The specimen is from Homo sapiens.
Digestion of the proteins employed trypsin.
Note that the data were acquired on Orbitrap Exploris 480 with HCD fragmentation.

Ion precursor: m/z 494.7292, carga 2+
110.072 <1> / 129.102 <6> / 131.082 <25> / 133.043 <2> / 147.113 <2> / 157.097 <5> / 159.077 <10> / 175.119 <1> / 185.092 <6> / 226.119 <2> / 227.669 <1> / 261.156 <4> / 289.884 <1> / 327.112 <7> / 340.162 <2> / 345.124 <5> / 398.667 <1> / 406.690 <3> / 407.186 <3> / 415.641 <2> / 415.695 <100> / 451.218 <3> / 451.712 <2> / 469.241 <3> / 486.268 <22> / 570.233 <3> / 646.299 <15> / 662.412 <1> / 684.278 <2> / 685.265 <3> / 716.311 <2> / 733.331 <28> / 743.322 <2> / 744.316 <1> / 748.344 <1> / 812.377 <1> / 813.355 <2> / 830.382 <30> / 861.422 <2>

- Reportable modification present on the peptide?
  Yes, the following: carbamidomethylation on C5.

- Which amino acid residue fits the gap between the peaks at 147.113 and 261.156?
  The interval measures 114.043 and matches asparagine (N), residue mass 114.043.

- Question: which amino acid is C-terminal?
  Residue: lysine (K).

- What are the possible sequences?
  SAPSC(+57.02)PQNK
Estimated confidence: confident, 99%
Alternative assignments: n/a

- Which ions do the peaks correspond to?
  {"y1-18": 129.102, "a2": 131.082, "imm. C(cam)": 133.043, "y1": 147.113, "PS-28 internal": 157.097, "b2": 159.077, "PS internal": 185.092, "PQ internal": 226.119, "y2": 261.156, "PSC(+57.02)-18 internal": 327.112, "PQN internal": 340.162, "PSC(+57.02) internal": 345.124, "y7-18(2+)": 406.690, "y7-17(2+)": 407.186, "y7(2+)": 415.695, "y8(2+)": 451.218, "y4-17": 469.241, "y4": 486.268, "PSC(+57.02)PQ internal": 570.233, "y5": 646.299, "PSC(+57.02)PQN internal": 684.278, "y6-17": 716.311, "y6": 733.331, "y7-18": 812.377, "y7-17": 813.355, "y7": 830.382}